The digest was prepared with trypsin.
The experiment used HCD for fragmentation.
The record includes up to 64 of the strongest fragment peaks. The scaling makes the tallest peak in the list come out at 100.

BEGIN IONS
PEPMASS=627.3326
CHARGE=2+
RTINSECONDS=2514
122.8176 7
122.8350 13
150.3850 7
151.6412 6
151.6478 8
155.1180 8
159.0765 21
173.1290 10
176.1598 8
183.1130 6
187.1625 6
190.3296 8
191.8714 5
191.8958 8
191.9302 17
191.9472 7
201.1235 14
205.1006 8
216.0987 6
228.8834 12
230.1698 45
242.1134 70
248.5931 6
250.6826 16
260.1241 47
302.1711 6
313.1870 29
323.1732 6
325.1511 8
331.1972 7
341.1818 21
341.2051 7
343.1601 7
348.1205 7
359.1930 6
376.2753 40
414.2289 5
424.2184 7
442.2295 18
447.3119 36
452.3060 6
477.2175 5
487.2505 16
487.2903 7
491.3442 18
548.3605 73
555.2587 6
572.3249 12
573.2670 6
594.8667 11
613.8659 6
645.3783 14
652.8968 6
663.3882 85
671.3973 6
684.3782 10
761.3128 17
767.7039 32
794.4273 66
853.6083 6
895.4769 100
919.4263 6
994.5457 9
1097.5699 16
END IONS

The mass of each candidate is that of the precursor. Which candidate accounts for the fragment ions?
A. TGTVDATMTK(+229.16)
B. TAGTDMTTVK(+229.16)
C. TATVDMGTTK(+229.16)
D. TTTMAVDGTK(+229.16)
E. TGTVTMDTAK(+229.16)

Candidate E.

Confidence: 99%
Ion assignments:
b2 159.08
internal-TV-CO 173.13
internal-TV-H2O 183.11
internal-TV 201.12
whole tag 230.17
b3-H2O 242.11
b3 260.12
internal-TVT 302.17
a4 331.20
b4-H2O 341.18
internal-TMD 348.12
b4 359.19
y1 376.28
b5-H2O 442.23
y2 447.31
y3 548.36
b6-H2O 573.27
y4-H2O 645.38
y4 663.39
y5 794.43
y6 895.48
y7 994.55